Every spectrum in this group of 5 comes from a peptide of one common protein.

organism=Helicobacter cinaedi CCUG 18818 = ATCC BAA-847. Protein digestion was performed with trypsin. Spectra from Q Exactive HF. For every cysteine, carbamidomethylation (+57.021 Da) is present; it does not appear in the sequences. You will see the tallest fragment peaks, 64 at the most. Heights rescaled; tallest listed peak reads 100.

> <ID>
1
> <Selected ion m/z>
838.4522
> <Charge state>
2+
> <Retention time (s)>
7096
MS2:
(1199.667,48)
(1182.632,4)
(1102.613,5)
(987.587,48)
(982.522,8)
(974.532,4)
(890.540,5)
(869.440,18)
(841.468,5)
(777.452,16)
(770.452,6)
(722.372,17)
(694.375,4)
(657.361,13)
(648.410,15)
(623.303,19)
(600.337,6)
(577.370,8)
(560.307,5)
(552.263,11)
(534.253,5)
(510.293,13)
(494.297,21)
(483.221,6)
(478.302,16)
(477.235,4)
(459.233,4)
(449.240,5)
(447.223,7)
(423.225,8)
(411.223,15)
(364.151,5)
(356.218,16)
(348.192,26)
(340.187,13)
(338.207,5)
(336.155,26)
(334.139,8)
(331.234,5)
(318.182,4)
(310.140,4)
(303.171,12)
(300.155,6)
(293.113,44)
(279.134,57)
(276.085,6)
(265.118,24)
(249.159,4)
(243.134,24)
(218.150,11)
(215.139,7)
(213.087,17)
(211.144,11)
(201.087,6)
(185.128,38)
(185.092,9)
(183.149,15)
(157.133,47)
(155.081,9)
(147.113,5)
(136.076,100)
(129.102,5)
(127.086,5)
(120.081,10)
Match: AIYEPDPLEAVFIAK [99%]
Marked peaks: 136.076 (Imm-Y) | 1199.667 (y11) | 987.587 (y9) | 157.133 (a2) | 293.113 (internal-YE) | 185.128 (b2) | 348.192 (b3) | 243.134 (internal-LE) | 265.118 (internal-YE-CO) | 494.297 (y9^2) | 623.303 (internal-PDPLEA) | 213.087 (internal-PD) | 777.452 (y7) | 478.302 (y4) | 411.223 (internal-PLEA) | 648.410 (y6) | 183.149 (internal-PL-CO) | 340.187 (internal-PLE) | 657.361 (internal-PLEAVF) | 510.293 (internal-PLEAV) | 552.263 (internal-PDPLE) | 218.150 (y2) | 211.144 (internal-PL) | 120.081 (Imm-F) | 185.092 (internal-PD-CO) | 577.370 (y5) | 423.225 (internal-PDPL) | 447.223 (internal-EAVF) | 215.139 (internal-LE-CO) | 300.155 (internal-EAV) | 600.337 (y11^2) | 201.087 (internal-EA) | 1102.613 (y10) | 331.234 (y3) | 147.113 (y1) | 449.240 (a4) | 890.540 (y8) | 129.102 (y1-H2O) | 318.182 (internal-AVF) | 477.235 (b4) | 1182.632 (y11-NH3) | 310.140 (internal-PDP)

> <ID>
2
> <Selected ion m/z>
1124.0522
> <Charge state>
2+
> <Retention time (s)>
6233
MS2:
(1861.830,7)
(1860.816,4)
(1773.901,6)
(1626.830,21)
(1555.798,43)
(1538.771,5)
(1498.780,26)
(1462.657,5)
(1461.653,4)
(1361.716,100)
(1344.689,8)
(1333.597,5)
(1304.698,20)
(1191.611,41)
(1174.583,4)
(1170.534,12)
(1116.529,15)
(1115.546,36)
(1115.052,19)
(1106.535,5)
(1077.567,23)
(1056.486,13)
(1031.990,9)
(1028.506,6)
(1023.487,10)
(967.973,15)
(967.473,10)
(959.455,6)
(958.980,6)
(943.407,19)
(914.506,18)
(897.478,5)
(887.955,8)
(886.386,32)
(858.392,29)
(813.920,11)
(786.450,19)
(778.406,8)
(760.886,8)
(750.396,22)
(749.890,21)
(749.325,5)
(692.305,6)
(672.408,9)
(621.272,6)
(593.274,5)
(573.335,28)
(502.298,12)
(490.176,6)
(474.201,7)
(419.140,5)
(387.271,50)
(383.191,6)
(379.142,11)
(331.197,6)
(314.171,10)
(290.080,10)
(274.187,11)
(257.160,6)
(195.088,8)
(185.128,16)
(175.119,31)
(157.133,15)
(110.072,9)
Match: ALECFAGHGLNYQNVADIVR [99%]
Marked peaks: 1361.716 (y12) | 387.271 (y3) | 1555.798 (y14) | 1191.611 (y10) | 1115.546 (prec-NH3^2) | 886.386 (b8) | 175.119 (y1) | 858.392 (a8) | 573.335 (y5) | 1498.780 (y13) | 1077.567 (y9) | 750.396 (y13^2 13C) | 1626.830 (y15) | 749.890 (y13^2) | 1304.698 (y11) | 943.407 (b9) | 786.450 (y7) | 1115.052 (prec-H2O^2) | 914.506 (y8) | 185.128 (b2) | 967.973 (y17^2 13C) | 157.133 (a2) | 1056.486 (b10) | 502.298 (y4) | 1170.534 (b11) | 274.187 (y2) | 813.920 (y15^2) | 379.142 (internal-CFA) | 290.080 (internal-EC) | 314.171 (b3) | 967.473 (y17^2) | 1023.487 (y18-NH3^2) | 110.072 (Imm-H) | 1031.990 (y18^2) | 672.408 (y6) | 778.406 (y14^2) | 195.088 (internal-GH) | 1344.689 (y12-NH3) | 474.201 (b4) | 1861.830 (b17 13C) | 621.272 (b5) | 692.305 (b6) | 1773.901 (y16) | 257.160 (y2-NH3) | 749.325 (b7) | 897.478 (y8-NH3) | 1333.597 (b12) | 593.274 (a5) | 1462.657 (b13 13C) | 1538.771 (y14-NH3) | 1174.583 (y10-NH3) | 1461.653 (b13) | 1860.816 (b17)

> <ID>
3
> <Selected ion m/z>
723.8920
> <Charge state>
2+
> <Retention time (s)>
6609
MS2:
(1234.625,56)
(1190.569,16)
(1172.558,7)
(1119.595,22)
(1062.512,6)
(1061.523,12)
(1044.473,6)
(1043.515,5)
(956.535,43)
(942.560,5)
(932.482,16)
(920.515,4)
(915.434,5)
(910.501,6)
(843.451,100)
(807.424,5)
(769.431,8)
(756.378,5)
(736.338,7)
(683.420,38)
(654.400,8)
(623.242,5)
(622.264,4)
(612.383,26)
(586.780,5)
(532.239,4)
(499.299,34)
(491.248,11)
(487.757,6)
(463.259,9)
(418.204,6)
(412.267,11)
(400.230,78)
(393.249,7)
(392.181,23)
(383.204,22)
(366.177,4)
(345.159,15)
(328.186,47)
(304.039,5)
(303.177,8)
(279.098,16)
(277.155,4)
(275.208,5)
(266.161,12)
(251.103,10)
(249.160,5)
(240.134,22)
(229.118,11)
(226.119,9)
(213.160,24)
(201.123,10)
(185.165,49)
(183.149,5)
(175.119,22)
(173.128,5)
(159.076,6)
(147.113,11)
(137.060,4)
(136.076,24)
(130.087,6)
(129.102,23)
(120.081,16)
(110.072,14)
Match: VIDYLCAIVPQR [99%]
Marked peaks: 843.451 (y7) | 400.230 (y3) | 1234.625 (y10) | 185.165 (a2) | 328.186 (b3) | 956.535 (y8) | 683.420 (y6) | 499.299 (y4) | 612.383 (y5) | 213.160 (b2) | 136.076 (Imm-Y) | 392.181 (internal-IDY) | 1119.595 (y9) | 175.119 (y1) | 383.204 (y3-NH3) | 279.098 (internal-DY) | 345.159 (internal-LCA) | 229.118 (internal-ID) | 491.248 (b4) | 251.103 (internal-DY-CO) | 201.123 (internal-ID-CO) | 226.119 (internal-PQ) | 303.177 (y2) | 249.160 (internal-YL-CO) | 277.155 (internal-YL)

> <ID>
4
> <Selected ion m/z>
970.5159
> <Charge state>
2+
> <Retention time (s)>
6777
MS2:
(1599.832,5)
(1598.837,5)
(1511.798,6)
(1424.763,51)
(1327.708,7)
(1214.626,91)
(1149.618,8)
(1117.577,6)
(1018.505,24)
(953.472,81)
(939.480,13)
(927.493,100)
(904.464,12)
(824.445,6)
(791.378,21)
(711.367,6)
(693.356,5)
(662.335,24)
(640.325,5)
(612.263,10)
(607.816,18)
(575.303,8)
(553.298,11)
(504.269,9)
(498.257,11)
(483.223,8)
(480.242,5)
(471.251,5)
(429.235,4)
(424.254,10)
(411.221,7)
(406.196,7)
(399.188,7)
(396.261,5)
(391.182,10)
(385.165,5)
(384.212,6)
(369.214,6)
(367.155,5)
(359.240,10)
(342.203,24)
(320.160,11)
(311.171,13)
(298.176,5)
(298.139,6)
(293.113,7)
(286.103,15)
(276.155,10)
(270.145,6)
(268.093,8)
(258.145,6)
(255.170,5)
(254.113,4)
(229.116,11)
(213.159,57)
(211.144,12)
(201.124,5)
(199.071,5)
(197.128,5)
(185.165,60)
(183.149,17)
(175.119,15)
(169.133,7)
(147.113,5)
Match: IVESSPLPVNIESALDEK [99%]
Marked peaks: 1214.626 (y11) | 185.165 (a2) | 213.159 (b2) | 1424.763 (y13) | 342.203 (b3) | 1018.505 (y9) | 662.335 (y6) | 791.378 (y7) | 607.816 (y11^2) | 183.149 (internal-PL-CO) | 311.171 (internal-PVN) | 211.144 (internal-PL) | 904.464 (y8) | 229.116 (internal-VE) | 498.257 (b5-H2O) | 553.298 (internal-PVNIE) | 424.254 (internal-LPVN) | 391.182 (y3) | 276.155 (y2) | 504.269 (y4) | 575.303 (y5) | 169.133 (internal-PV-CO) | 1327.708 (y12) | 411.221 (b4-H2O) | 1511.798 (y14) | 258.145 (y2-H2O) | 1117.577 (y10) | 1599.832 (y15 13C) | 197.128 (internal-PV) | 201.124 (internal-VE-CO) | 1598.837 (y15) | 147.113 (y1) | 298.176 (internal-SPL) | 429.235 (b4)

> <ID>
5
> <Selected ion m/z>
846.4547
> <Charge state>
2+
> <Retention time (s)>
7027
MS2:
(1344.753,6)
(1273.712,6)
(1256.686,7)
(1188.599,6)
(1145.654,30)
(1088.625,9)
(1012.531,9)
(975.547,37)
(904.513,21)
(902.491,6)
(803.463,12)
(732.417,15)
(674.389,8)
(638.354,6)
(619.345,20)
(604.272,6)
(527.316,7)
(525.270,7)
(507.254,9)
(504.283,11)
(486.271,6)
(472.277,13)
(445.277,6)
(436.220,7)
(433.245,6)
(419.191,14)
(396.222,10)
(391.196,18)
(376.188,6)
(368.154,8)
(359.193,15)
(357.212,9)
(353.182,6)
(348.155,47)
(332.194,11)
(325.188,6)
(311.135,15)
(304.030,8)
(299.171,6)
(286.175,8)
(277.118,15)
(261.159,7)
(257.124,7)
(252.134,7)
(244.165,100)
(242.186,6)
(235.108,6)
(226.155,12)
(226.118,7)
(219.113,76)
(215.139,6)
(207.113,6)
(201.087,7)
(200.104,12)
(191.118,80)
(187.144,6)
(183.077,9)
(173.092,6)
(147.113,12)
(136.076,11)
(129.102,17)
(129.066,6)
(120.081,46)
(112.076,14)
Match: AFEAQGIATALFIDPK [99%]
Marked peaks: 244.165 (y2) | 191.118 (a2) | 219.113 (b2) | 348.155 (b3) | 120.081 (Imm-F) | 975.547 (y9) | 1145.654 (y11) | 904.513 (y8) | 619.345 (y5) | 391.196 (a4) | 129.102 (y1-H2O) | 277.118 (internal-FE) | 359.193 (y3) | 419.191 (b4) | 472.277 (y4) | 147.113 (y1) | 200.104 (internal-AQ) | 803.463 (y7) | 226.155 (y2-H2O) | 332.194 (internal-ALF) | 357.212 (internal-IATA) | 183.077 (internal-EA-H2O) | 1088.625 (y10) | 286.175 (internal-IAT) | 201.087 (internal-EA) | 257.124 (internal-AQG) | 261.159 (internal-LF) | 1256.686 (y12-NH3) | 433.245 (internal-TALF) | 1273.712 (y12) | 1344.753 (y13) | 604.272 (b6) | 299.171 (internal-QGI) | 376.188 (internal-FID) | 173.092 (internal-AT)

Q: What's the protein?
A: Pyridoxine 5'-phosphate synthase (pdxJ, A0AAI8QHU6).

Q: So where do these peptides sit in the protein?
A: AIYEPDPLEAVFIAK (18-32), IVESSPLPVNIESALDEK (58-75), VIDYLCAIVPQR (76-87), AFEAQGIATALFIDPK (119-134), ALECFAGHGLNYQNVADIVR (210-229).

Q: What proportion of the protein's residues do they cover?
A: Together they cover 81 out of 265 residues (31%).